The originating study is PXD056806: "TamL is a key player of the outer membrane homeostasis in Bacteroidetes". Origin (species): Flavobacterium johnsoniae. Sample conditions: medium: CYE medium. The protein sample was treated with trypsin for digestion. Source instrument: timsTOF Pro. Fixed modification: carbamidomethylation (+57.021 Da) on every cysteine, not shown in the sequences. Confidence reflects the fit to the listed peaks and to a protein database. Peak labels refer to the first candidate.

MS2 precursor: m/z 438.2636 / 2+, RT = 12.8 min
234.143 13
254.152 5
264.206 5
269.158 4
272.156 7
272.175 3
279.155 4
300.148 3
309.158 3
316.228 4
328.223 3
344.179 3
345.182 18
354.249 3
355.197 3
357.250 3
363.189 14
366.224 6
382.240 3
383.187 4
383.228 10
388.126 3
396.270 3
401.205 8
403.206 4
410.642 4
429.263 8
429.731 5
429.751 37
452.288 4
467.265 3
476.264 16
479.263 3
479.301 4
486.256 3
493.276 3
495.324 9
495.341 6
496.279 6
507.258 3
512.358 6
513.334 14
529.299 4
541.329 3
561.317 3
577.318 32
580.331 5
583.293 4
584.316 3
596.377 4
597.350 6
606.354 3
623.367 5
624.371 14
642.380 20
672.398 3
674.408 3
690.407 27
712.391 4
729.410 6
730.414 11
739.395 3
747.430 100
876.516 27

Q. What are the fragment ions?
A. 234.143: y2; 328.223: internal LTL; 344.179: internal TLE; 345.182: y3-H2O; 363.189: y3; 382.240: b4-H2O; 383.228: b4-NH3; 429.263: precursor-H2O²⁺; 429.751: precursor-NH3²⁺; 476.264: y4; 495.324: b5-H2O; 513.334: b5; 577.318: y5; 624.371: b6-H2O; 642.380: b6; 672.398: y6-H2O; 690.407: y6; 712.391: b7-NH3; 729.410: b7; 747.430: y7

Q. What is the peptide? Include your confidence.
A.
  KGLTLESK 99%

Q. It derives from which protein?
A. 3-hydroxyacyl-CoA dehydrogenase (BKM63_23045, A0A1J7BM10), residues 48 to 55; number of other genes with the same peptide: 1.